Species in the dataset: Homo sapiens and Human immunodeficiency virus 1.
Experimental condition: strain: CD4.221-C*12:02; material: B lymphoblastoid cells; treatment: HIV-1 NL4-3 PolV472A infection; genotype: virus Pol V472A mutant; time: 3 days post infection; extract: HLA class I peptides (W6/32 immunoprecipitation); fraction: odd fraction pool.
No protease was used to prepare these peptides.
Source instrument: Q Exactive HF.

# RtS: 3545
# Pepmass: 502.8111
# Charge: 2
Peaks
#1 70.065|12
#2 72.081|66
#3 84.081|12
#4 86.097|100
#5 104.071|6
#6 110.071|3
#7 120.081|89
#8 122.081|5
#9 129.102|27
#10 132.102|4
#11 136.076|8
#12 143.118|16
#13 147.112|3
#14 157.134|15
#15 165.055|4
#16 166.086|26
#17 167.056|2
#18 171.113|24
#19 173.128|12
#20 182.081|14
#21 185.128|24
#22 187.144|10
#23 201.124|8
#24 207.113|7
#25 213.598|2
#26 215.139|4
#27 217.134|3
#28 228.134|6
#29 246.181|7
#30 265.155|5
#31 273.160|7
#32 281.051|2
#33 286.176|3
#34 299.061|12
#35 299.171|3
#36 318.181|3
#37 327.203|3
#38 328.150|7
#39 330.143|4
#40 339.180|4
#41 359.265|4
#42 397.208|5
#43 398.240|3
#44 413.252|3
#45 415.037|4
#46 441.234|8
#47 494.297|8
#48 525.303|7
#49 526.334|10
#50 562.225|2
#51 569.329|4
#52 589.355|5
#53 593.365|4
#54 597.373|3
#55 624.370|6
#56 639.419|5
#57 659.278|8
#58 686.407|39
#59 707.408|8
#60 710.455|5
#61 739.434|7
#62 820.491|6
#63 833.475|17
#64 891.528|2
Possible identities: {"IAINVKALY": "confident"}
Modifications: none | Calculated monoisotopic mass: 1003.6066 Da | Backbone bonds with an ion: 8 of 8 | From protein: Diacylglycerol kinase eta (DGKH, Q86XP1) | Neutral mass: 1003.608 Da | Residues whose order the peaks leave open: none
Ion assignments:
- 86.097: immonium L/I
- 72.081: immonium V
- 185.128: b(2)
- 157.134: a(2)
- 182.081: y(1)
- 84.081: immonium K-NH3
- 136.076: immonium Y
- 707.408: y(6)
- 494.297: y(4)
- 820.491: y(7)
- 639.419: b(6)
- 710.455: b(7)
- 593.365: y(5)
- 327.203: internal INV
- 413.252: internal NVKA
- 398.240: internal AINV
- 299.171: internal AIN
- 891.528: y(8)